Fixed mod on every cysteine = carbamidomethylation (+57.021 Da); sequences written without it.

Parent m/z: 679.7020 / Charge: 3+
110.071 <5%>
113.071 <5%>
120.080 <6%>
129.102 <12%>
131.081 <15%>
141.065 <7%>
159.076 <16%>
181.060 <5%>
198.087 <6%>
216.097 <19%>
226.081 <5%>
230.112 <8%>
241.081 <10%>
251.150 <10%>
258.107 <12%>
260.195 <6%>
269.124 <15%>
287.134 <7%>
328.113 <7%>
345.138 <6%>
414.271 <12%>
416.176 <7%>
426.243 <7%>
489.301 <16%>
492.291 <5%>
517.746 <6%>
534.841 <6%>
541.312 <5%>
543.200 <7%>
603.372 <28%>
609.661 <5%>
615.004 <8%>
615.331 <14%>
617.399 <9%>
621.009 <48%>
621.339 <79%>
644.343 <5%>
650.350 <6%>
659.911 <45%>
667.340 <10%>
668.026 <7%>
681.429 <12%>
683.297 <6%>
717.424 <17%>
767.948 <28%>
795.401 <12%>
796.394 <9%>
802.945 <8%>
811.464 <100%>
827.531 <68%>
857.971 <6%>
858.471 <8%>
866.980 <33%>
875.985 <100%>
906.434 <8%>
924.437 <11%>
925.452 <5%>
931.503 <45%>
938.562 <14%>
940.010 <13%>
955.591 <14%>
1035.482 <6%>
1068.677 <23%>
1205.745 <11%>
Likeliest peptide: ASQESTDIHLQPLKTQLK
Assignment confidence: 99%
Mods: none
Formula: C88H149N25O30
Precursor mass error: -3.0 ppm
Fragment assignments: 110.071: H immonium; 129.102: y1-H2O; 131.081: a2; 141.065: b2-H2O; 159.076: b2; 198.087: SQ-H2O internal; 216.097: SQ internal; 230.112: TQ internal; 251.150: IH internal; 258.107: QE internal; 260.195: y2; 269.124: b3-H2O; 287.134: b3; 345.138: SQE internal; 414.271: y7(2+); 416.176: b4; 489.301: y4; 492.291: IHLQ internal; 534.841: y9(2+); 603.372: y10(2+); 617.399: y5; 659.911: y11(2+); 681.429: PLKTQL internal; 717.424: y12(2+); 767.948: y13(2+); 802.945: y14-NH3(2+); 811.464: y14(2+); 827.531: y7; 866.980: y15-H2O(2+); 875.985: y15(2+); 931.503: y16-NH3(2+); 938.562: y8-NH3; 940.010: y16(2+); 955.591: y8; 1068.677: y9

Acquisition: Sample source (organism): Homo sapiens. Proteins were digested with trypsin. Fragmentation by HCD.